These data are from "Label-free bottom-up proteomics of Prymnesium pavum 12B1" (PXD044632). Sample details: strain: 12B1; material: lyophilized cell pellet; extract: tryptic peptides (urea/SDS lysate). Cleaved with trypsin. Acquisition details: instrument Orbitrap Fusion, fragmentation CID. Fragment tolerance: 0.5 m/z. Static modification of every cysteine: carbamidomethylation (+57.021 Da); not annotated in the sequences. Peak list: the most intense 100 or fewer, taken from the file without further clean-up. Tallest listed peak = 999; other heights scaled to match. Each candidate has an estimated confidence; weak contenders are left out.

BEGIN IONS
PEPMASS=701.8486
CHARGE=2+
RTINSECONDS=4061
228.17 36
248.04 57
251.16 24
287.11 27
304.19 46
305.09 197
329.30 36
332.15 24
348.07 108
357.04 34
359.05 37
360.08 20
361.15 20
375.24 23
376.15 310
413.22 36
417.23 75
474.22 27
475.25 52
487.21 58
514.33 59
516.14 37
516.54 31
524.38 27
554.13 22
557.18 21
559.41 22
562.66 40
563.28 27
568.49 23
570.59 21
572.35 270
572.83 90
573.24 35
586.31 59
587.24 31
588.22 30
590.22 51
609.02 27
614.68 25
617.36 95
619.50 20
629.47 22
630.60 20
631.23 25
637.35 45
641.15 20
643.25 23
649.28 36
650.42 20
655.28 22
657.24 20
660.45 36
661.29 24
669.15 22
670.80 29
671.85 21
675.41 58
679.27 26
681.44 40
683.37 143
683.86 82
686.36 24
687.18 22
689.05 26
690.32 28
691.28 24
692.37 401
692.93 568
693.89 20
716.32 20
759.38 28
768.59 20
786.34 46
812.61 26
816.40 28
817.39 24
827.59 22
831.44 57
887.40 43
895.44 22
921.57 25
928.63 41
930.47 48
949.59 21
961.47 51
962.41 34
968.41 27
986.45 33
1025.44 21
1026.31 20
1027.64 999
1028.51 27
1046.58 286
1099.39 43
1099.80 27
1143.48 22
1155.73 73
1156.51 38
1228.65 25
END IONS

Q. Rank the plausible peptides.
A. CSGAPVDVTVIER [99%]

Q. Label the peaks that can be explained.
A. 248.04 (b2), 304.19 (y2), 305.09 (b3), 348.07 (a4), 376.15 (b4), 417.23 (y3), 572.35 (b6), 617.36 (y5), 692.93 (p-H2O++), 786.34 (b8), 831.44 (y7), 887.40 (b9), 930.47 (y8), 968.41 (b10-H2O), 986.45 (b10), 1027.64 (y9), 1028.51 (y9 isotope), 1155.73 (y11), 1228.65 (b12)

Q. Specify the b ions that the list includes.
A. b2, b3, b4, b6, b8, b9, b10 and b12.